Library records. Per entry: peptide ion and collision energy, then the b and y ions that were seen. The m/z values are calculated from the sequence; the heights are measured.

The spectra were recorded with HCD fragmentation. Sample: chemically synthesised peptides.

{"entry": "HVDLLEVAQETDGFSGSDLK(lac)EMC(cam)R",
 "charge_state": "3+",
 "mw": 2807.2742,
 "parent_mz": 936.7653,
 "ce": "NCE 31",
 "MZ": [175.119,237.135,352.162,354.190,403.724,439.243,454.720,465.246,567.793,578.330,584.260,701.310,707.372,787.335,806.441,877.478,908.433,1005.536,1007.474,1134.579,1167.513,1172.525,1237.573,1407.675,1641.776,1698.797],
 "rel_int": [999,172,208,113,201,366,157,30,235,228,71,19,680,89,410,272,159,206,101,168,97,19,21,170,61,52],
 "ion": ["y1","b2","b3","b6 2+","b7 2+","b8 2+","y6 2+","b4","b10 2+","b5","y9 2+","y11 2+","b6","y13 2+","b7","b8","y6","b9","b19 2+","b10","y9","y20 2+","b22 2+","b13","b15","b16"]}

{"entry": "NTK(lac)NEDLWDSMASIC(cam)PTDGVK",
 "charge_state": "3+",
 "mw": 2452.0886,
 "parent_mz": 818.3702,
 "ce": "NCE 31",
 "MZ": [147.113,152.105,216.098,246.181,303.203,308.669,330.153,387.667,416.214,418.230,444.209,488.742,519.277,530.257,537.249,616.330,633.297,638.278,659.299,690.810,774.326,887.411,897.906,976.477,1047.514,1073.490,1178.554,1188.517,1275.549,1679.777],
 "rel_int": [767,21,104,394,192,16,280,24,212,131,141,18,100,129,138,999,19,241,176,82,441,393,161,27,13,151,8,38,89,11],
 "ion": ["y1","y3 2+","b2","y2","y3","y6 2+","b5 2+","b6 2+","b3","y4","b7 2+","y9 2+","y5","b4","b8 2+","y6","y12 2+","b10 2+","b5","y13 2+","b6","b7","y16 2+","y9","y10","b8","y11","b9","b10","y15"]}

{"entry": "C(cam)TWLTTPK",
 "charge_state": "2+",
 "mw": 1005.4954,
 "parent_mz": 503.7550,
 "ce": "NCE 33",
 "MZ": [147.113,244.166,262.086,345.213,373.216,446.261,448.165,559.345,561.249,745.424,846.472],
 "rel_int": [240,999,287,214,21,300,113,469,26,717,171],
 "ion": ["y1","y2","b2","y3","y6 2+","y4","b3","y5","b4","y6","y7"]}

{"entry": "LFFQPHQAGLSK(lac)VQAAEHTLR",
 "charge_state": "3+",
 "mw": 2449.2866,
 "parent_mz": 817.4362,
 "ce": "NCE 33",
 "MZ": [175.119,261.160,263.658,288.203,363.698,389.251,399.217,408.228,463.246,512.780,526.310,536.287,612.838,633.340,655.352,656.354,713.878,726.389,741.407,770.398,776.926,797.426,840.955,898.457,909.484,925.485,958.011,969.494,1024.553,1026.516,1095.574,1139.600,1224.670,1226.632,1311.702,1426.748,1481.807,1525.816,1552.844,1680.903],
 "rel_int": [167,541,40,83,25,128,46,116,38,56,259,59,35,46,195,82,28,461,35,52,28,738,61,83,165,999,329,67,450,90,65,188,102,195,157,86,107,73,126,74],
 "ion": ["y1","b2","y4 2+","y2","y6 2+","y3","y7 2+","b3","y8 2+","y9 2+","y4","b4","y10 2+","b5","y5","y11 2+","b12 2+","y6","y13 2+","b6","y14 2+","y7","y15 2+","b7","y16 2+","y8","y17 2+","b8","y9","b9","y19 2+","b10","y10","b11","y11","b12","y13","b13","y14","y15"]}

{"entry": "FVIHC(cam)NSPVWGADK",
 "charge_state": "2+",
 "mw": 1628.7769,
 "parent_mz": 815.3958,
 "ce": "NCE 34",
 "MZ": [147.113,247.144,262.140,333.177,390.198,478.226,497.287,576.278,635.785,657.318,675.346,692.327,741.862,771.361,772.399,858.393,859.431,955.445,973.474,1054.514,1133.504,1240.593,1270.563,1297.615,1368.652,1383.647,1483.679],
 "rel_int": [395,734,587,236,915,45,267,931,911,141,49,241,62,118,494,374,218,53,430,395,999,45,554,105,56,149,48],
 "ion": ["y1","b2","y2","y3","y4","b8 2+","b4","y5","y11 2+","b5","y6","y12 2+","y13 2+","b6","y7","b7","y8","b8","y9","b9","y10","b10","y11","b11","b12","y12","b13"]}

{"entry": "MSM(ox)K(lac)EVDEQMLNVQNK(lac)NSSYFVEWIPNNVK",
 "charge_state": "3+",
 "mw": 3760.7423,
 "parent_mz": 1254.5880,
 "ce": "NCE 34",
 "MZ": [147.113,219.080,246.181,360.224,366.115,474.267,566.231,571.320,684.404,695.274,794.342,870.483,876.386,909.369,999.526,1038.412,1098.594,1166.470,1245.663,1297.511,1582.790,1623.706,1696.833],
 "rel_int": [54,13,16,62,26,43,58,999,139,61,49,52,14,41,72,33,47,43,46,34,17,18,19],
 "ion": ["y1","b2","y2","y3","b3","y4","b4","y5","y6","b5","b6","y7","b14 2+","b7","y8","b8","y9","b9","y10","b10","y13","b13","y14"]}

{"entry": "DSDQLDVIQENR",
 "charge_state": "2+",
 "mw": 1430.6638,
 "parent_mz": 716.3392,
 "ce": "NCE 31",
 "MZ": [175.119,203.066,289.162,318.093,379.711,418.204,446.152,546.263,557.796,559.236,615.310,659.347,674.263,758.416,773.331,873.442,986.527,1014.474,1114.585,1229.612,1257.559],
 "rel_int": [186,190,236,141,8,230,242,517,2,137,12,770,68,410,57,999,491,8,52,22,1],
 "ion": ["y1","b2","y2","b3","y6 2+","y3","b4","y4","y9 2+","b5","y10 2+","y5","b6","y6","b7","y7","y8","b9","y9","y10","b11"]}

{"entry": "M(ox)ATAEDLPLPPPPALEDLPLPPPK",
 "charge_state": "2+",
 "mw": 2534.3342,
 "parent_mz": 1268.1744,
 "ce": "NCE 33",
 "MZ": [147.113,219.080,244.166,320.127,341.218,391.165,438.271,520.207,635.234,643.871,648.408,692.398,740.924,748.318,761.492,789.451,845.371,876.519,958.455,1005.562,1055.508,1118.646,1286.735,1383.788,1480.841,1577.894,1690.978,1774.857,1788.031,1901.115],
 "rel_int": [26,188,82,127,214,64,654,94,289,9,149,85,70,125,137,259,112,42,59,28,24,29,64,245,232,999,26,13,253,15],
 "ion": ["y1","b2","y2","b3","y3","b4","y4","b5","b6","y12 2+","y6","y13 2+","y14 2+","b7","y7","y15 2+","b8","y8","b9","y9","b10","y10","y12","y13","y14","y15","y16","b17","y17","y18"]}

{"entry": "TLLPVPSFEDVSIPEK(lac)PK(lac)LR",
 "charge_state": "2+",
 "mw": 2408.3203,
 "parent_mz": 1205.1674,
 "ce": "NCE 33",
 "MZ": [175.119,215.139,328.223,425.276,585.372,785.488,1011.583,1124.667,1211.699,1310.768,1425.795,1554.837,1885.991],
 "rel_int": [280,430,162,62,200,86,999,135,247,149,97,92,123],
 "ion": ["y1","b2","b3","b4","y4","y5","y7","y8","y9","y10","y11","y12","y15"]}